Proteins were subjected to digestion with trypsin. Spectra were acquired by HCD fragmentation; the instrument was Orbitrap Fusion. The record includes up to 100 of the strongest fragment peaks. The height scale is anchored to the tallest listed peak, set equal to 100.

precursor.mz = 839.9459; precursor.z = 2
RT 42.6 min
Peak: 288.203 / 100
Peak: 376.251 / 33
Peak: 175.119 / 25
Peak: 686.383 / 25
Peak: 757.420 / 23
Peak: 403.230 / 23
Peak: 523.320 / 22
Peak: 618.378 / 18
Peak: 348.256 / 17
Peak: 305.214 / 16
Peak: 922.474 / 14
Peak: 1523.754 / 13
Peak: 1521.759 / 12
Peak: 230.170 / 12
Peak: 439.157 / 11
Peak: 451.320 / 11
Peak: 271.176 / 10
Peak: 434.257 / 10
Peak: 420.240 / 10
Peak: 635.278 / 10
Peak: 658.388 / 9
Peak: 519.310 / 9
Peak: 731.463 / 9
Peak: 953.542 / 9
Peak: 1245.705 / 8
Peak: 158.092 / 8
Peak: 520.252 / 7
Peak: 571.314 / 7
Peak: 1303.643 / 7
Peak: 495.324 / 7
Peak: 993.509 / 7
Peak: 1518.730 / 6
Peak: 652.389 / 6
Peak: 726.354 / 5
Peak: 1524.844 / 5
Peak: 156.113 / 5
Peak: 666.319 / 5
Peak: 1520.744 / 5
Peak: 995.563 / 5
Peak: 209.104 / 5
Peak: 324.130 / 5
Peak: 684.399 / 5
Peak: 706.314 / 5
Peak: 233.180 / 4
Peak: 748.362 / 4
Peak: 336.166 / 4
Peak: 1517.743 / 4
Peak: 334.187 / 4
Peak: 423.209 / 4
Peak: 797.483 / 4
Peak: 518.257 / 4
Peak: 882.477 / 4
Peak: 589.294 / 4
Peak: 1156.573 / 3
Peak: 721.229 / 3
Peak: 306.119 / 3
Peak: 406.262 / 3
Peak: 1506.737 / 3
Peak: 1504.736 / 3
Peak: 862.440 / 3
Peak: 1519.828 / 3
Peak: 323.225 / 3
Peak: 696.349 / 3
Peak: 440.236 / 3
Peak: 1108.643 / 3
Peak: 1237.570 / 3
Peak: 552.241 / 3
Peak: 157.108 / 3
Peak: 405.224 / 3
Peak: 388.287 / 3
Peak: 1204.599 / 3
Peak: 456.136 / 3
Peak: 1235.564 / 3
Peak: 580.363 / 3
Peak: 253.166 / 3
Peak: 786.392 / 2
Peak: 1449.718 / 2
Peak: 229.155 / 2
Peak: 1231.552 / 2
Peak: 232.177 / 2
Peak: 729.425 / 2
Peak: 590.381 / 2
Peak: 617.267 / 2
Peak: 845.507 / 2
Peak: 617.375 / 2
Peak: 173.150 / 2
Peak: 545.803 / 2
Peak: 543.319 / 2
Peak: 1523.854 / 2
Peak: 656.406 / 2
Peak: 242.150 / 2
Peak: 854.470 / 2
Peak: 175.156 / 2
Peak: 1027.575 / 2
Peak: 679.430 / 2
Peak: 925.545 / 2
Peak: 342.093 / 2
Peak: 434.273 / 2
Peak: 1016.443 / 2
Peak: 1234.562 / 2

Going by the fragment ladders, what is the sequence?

Neutral mass 1677.877 Da (precursor m/z 839.9459, 2+).

y ladder (C-terminus first), start = water + proton (19.018):
y1 175.119: +156.101 = R
y2 288.203: +113.084 = L/I
y3 403.230: +115.027 = D
y4 518.257: +115.027 = D
y5 589.294: +71.037 = A
y6 726.354: +137.060 = H
y8 922.474: +196.120 = a mass that would fit P + V
y9 993.509: +71.035 = A
y10 1156.573: +163.064 = Y
y11 1303.643: +147.070 = F
Between the last y ion and the whole peptide (MH+): 375.24 = A with the terminal +304.21

b-ion series, N-terminus onward, starting at 1.007 (a proton):
b1 376.251: +375.244 = A with the terminal +304.21
b2 523.320: +147.069 = F
b3 686.383: +163.063 = Y
b4 757.420: +71.037 = A
b5 854.470: +97.050 = P
b6 953.542: +99.072 = V

The peptide (+304.21)-AFYAPVHADDLR is the match, with a theoretical mass of 1677.880 Da. The ladders do not distinguish L from I.

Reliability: confident
Ions assigned: y1-H2O 157.108, y1-NH3 158.092, y1 175.119, int. HA 209.104, y2-NH3 271.176, y2 288.203, intact tag 305.214, int. HAD 324.130, int. PVH 334.187, a1 348.256, b1 376.251, y3 403.230, int. APVH 405.224, int. HADD 439.157, a2 495.324, y4 518.257, int. PVHAD 520.252, b2 523.320, b7²⁺ 545.803, y5 589.294, int. PVHADD 635.278, a3 658.388, b3 686.383, b10²⁺ 696.349, y6 726.354, a4 729.425, b4 757.420, b5 854.470, y8 922.474, a6 925.545, b6 953.542, y9 993.509, y10 1156.573, y11 1303.643